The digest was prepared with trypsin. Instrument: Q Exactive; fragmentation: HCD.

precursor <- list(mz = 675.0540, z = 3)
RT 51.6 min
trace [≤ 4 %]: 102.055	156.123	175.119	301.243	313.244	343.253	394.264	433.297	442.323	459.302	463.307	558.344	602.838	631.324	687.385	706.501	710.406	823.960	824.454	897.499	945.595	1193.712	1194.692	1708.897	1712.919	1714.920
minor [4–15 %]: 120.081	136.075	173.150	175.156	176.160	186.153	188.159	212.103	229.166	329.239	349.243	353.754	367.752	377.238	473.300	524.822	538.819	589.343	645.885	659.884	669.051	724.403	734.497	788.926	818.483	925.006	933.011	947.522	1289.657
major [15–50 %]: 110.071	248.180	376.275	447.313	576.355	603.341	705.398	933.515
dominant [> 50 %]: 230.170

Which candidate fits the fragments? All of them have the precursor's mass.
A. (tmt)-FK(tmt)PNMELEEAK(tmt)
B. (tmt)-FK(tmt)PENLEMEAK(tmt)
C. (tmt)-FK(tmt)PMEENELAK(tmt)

A
Tally of matched b and y ions: 18 for A, 11 for B and 9 for C.

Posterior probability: 0.99
Peak labels: 230.170 tag ion, 603.341 b6^2, 376.275 y1, 447.313 y2, 705.398 y4, 576.355 y3, 367.752 b2^2, 473.300 b4^2, 377.238 b1, 818.483 y5, 724.403 b8^2, 659.884 b7^2, 1289.657 y9, 538.819 b5^2, 120.081 imm(F), 788.926 b9^2, 349.243 a1, 669.051 parent-H2O^3, 734.497 b2, 212.103 PN internal, 947.522 y6, 823.960 y10^2, 687.385 y4-H2O, 102.055 imm(E), 558.344 y3-H2O, 945.595 b4, 706.501 a2